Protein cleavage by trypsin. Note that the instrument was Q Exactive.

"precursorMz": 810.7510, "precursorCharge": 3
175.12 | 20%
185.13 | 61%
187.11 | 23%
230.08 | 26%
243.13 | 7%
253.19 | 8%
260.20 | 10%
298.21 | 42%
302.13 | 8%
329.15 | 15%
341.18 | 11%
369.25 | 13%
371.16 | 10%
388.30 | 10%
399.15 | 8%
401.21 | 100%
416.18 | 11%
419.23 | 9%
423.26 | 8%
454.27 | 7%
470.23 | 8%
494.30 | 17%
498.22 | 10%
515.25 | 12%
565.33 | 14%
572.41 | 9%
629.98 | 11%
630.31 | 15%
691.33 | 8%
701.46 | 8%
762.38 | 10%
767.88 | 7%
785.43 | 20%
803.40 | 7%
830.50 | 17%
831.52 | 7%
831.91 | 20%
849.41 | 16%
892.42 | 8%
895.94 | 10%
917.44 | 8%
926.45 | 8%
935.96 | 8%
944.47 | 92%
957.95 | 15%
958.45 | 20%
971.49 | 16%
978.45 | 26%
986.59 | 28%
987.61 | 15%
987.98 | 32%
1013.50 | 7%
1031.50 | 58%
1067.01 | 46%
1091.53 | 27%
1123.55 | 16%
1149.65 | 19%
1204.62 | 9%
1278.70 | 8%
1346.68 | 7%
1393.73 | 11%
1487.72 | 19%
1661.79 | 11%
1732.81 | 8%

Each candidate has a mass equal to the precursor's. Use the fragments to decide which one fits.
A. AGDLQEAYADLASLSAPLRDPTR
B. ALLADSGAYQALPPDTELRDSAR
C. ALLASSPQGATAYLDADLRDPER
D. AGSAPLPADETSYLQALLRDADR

C. Count of matched b and y ions: 1 for A, 7 for B, 16 for C and 1 for D.

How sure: 99%
Peak assignments:
| m/z | ion |
|---|---|
| 175.12 | y1 |
| 185.13 | b2 |
| 298.21 | b3 |
| 369.25 | b4 |
| 401.21 | y3 |
| 767.88 | y13(2+) |
| 785.43 | y6 |
| 803.40 | y14(2+) |
| 831.91 | y15(2+) |
| 895.94 | y16(2+) |
| 935.96 | y17-17(2+) |
| 944.47 | y17(2+) |
| 971.49 | y8 |
| 987.98 | y18(2+) |
| 1031.50 | y19(2+) |
| 1067.01 | y20(2+) |
| 1123.55 | y21(2+) |